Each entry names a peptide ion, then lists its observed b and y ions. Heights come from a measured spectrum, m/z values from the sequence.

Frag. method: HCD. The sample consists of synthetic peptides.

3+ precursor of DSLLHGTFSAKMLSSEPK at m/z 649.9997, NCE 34
147.11 47% [y1]
187.11 14% [y3(2+)]
203.07 12% [b2]
244.17 100% [y2]
316.15 14% [b3]
429.23 2% [b4]
460.24 10% [y4]
547.27 27% [y5]
566.29 10% [b5]
612.82 3% [y11(2+)]
623.31 6% [b6]
644.82 3% [b12(2+)]
660.36 28% [y6]
691.85 18% [y13(2+)]
724.36 10% [b7]
760.38 27% [y14(2+)]
791.40 30% [y7]
816.92 6% [y15(2+)]
871.43 7% [b8]
873.47 4% [y16(2+)]
919.49 7% [y8]
958.46 5% [b9]
990.53 5% [y9]
1029.50 9% [b10]
1077.56 4% [y10]
1157.59 3% [b11]

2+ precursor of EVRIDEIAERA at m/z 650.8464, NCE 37
246.16 25% [y2]
375.20 10% [y3]
385.22 20% [b3]
428.23 5% [b7(2+)]
446.24 25% [y4]
528.27 16% [b9(2+)]
536.79 7% [y9(2+)]
559.32 30% [y5]
586.33 100% [y10(2+)]
606.32 51% [b10(2+)]
613.33 51% [b5]
688.36 46% [y6]
742.37 40% [b6]
803.39 36% [y7]
855.46 16% [b7]
916.47 31% [y8]
926.49 25% [b8]
1055.54 36% [b9]

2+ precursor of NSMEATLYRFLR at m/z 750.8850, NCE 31
175.12 100% [y1]
202.08 42% [b2]
288.20 6% [y2]
333.12 27% [b3]
434.26 4% [y6(2+)]
435.27 22% [y3]
462.17 21% [b4]
484.79 7% [y7(2+)]
520.31 80% [y8(2+)]
533.20 6% [b5]
533.75 3% [b9(2+)]
584.83 7% [y9(2+)]
591.37 8% [y4]
634.25 7% [b6]
650.35 18% [y10(2+)]
693.86 27% [y11(2+)]
754.44 5% [y5]
867.52 5% [y6]
968.57 9% [y7]
1039.60 10% [y8]
1066.50 11% [b9]
1168.65 8% [y9]
1213.57 10% [b10]
1299.69 17% [y10]
1326.65 39% [b11]

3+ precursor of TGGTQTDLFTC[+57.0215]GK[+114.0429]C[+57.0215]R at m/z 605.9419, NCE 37
159.08 30% [b2]
175.12 78% [y1]
216.10 18% [b3]
289.15 4% [y3(2+)]
317.15 7% [b4]
335.15 21% [y2]
397.67 6% [y5(2+)]
445.20 6% [b5]
448.20 4% [y6(2+)]
577.29 15% [y3]
634.31 80% [y4]
661.28 20% [b7]
774.36 7% [b8]
794.34 89% [y5]
895.39 100% [y6]
1042.46 48% [y7]
1155.54 15% [y8]
1270.57 10% [y9]
1371.61 6% [y10]

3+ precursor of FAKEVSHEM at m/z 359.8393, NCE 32
150.06 62% [y1]
219.11 20% [b2]
279.10 10% [y2]
347.21 10% [b3]
400.21 10% [b7(2+)]
416.16 100% [y3]
430.20 34% [y7(2+)]
465.72 13% [y8(2+)]
476.25 39% [b4]
503.19 98% [y4]
575.32 5% [b5]
602.26 34% [y5]
662.35 8% [b6]
731.30 70% [y6]
799.41 7% [b7]
859.40 4% [y7]

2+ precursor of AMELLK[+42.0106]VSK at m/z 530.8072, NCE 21
147.11 8% [y1]
203.08 49% [b2]
234.14 16% [y2]
332.13 25% [b3]
333.21 11% [y3]
429.77 13% [y7(2+)]
445.21 15% [b4]
495.29 17% [y8(2+)]
503.32 27% [y4]
558.30 10% [b5]
616.40 34% [y5]
728.40 7% [b6]
729.49 36% [y6]
827.47 9% [b7]
858.53 100% [y7]
914.50 6% [b8]
989.57 2% [y8]

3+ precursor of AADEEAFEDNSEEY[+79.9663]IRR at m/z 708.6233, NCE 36
143.08 86% [b2]
175.12 82% [y1]
258.11 57% [b3]
387.15 9% [b4]
444.30 8% [y3]
516.73 26% [y7(2+)]
573.75 100% [y8(2+)]
631.26 52% [y9(2+)]
695.79 46% [y10(2+)]
769.32 73% [y11(2+)]
804.84 78% [y12(2+)]
816.38 33% [y5]
869.36 40% [y13(2+)]
933.88 31% [y14(2+)]
945.42 15% [y6]
991.39 28% [y15(2+)]

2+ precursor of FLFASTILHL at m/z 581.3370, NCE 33
132.10 2% [y1]
261.16 90% [b2]
269.16 97% [y2]
382.24 38% [y3]
408.23 12% [b3]
479.27 2% [b4]
495.33 10% [y4]
596.38 12% [y5]
683.41 53% [y6]
754.45 50% [y7]
901.51 100% [y8]
1014.60 7% [y9]

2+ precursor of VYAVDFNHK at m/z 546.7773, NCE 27
147.11 8% [y1]
263.14 46% [b2]
284.17 5% [y2]
334.18 24% [b3]
380.19 3% [y6(2+)]
398.21 4% [y3]
415.71 14% [y7(2+)]
433.24 2% [b4]
497.24 23% [y8(2+)]
545.28 9% [y4]
548.27 2% [b5]
660.31 29% [y5]
759.38 31% [y6]
830.42 100% [y7]
946.44 2% [b8]
993.48 16% [y8]